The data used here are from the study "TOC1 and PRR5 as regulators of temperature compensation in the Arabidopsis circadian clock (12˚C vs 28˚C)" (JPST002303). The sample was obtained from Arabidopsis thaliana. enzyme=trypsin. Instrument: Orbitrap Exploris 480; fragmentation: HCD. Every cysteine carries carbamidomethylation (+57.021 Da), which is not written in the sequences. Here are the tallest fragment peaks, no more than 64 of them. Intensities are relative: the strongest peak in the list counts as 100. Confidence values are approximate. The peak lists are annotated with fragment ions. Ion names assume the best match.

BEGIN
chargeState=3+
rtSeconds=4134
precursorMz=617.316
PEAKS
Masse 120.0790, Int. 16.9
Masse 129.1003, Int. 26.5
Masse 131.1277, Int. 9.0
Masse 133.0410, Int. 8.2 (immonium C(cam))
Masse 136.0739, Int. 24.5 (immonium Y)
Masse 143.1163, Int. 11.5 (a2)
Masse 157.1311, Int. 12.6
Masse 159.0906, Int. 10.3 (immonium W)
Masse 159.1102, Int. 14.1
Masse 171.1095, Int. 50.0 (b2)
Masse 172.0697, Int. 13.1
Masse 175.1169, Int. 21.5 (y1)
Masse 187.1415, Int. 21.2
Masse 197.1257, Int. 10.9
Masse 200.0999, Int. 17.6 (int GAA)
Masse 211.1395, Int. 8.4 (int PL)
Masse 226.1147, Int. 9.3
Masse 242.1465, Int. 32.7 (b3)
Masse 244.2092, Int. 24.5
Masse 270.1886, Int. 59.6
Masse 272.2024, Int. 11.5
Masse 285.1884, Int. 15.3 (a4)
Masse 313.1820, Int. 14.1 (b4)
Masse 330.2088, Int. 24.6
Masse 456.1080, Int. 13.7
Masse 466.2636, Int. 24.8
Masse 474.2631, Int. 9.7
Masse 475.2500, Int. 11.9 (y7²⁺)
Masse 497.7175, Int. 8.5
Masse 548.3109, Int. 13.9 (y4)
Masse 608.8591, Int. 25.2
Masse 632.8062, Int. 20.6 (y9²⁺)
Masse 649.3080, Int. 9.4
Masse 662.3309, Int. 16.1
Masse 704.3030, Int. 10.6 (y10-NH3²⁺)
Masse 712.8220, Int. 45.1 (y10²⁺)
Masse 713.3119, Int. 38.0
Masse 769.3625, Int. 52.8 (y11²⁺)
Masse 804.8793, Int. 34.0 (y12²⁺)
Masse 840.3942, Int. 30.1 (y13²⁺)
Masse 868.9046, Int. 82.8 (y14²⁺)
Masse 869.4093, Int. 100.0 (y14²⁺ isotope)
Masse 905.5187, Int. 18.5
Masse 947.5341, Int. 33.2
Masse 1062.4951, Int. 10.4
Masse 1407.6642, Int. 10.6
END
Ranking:
1. LGAAICWENRMPLYR (confidence 0.65)
2. IGAAICWENRMPLYR (confidence 0.25)
Mass alone cannot separate the I and L versions.
Observed mass: 1848.926 Da